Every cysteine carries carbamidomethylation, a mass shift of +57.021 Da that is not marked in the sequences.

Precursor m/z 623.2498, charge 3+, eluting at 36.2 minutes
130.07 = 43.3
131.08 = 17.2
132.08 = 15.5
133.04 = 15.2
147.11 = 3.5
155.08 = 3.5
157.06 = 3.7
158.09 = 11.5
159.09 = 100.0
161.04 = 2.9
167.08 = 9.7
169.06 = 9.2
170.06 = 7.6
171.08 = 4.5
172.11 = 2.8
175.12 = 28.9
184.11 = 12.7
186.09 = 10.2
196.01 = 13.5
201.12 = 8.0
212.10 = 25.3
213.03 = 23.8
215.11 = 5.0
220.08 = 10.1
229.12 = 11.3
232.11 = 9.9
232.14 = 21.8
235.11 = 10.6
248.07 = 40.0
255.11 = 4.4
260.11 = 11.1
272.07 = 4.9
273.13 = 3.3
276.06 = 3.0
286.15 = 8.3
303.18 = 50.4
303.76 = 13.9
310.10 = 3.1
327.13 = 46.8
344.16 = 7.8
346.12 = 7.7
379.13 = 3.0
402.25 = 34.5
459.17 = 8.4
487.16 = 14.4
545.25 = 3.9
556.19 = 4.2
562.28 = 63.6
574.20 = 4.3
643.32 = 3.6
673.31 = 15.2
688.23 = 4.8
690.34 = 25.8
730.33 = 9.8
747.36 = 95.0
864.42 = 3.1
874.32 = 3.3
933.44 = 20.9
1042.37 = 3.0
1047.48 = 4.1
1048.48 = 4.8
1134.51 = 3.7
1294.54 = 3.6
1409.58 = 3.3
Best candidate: SCPNDCSNWGQCVAGR (99%)
Chemical formula: C72H110N26O27S3
Theoretical neutral mass: 1866.7196 Da
Bonds covered: 13 of 15
Source protein: Tenascin (TNC, A0A3Q2HD92)
Protein positions: 593-608
Protein's organism: Equus caballus
Observed mass: 1866.728 Da
Order not shown by the fragments: S1-C2, P3-N4
Assignments: {"133.04": "imm C(cam)", "158.09": "y1-NH3", "159.09": "imm W", "175.12": "y1", "184.11": "internal PN-CO", "186.09": "internal GQ", "212.10": "internal PN", "215.11": "y2-NH3", "220.08": "a2", "232.11": "internal CV-CO", "232.14": "y2", "248.07": "b2", "260.11": "internal CV", "276.06": "internal DC", "286.15": "y3-NH3", "303.18": "y3", "327.13": "internal PND", "346.12": "internal GQC", "402.25": "y4", "459.17": "b4", "487.16": "internal CPND", "545.25": "y5-NH3", "556.19": "b5-H2O", "562.28": "y5", "574.20": "b5", "673.31": "y6-NH3", "688.23": "internal PNDCSN", "690.34": "y6", "730.33": "y7-NH3", "747.36": "y7", "933.44": "y8", "1047.48": "y9", "1048.48": "y9 13C", "1134.51": "y10", "1294.54": "y11", "1409.58": "y12"}

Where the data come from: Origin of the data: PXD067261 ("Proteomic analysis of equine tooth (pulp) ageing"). Sample origin: Equus caballus. Sample conditions: material: dental pulp of cheek tooth; extract: guanidine hydrochloride extract. The protease used was trypsin. Spectra were acquired on Q Exactive HF.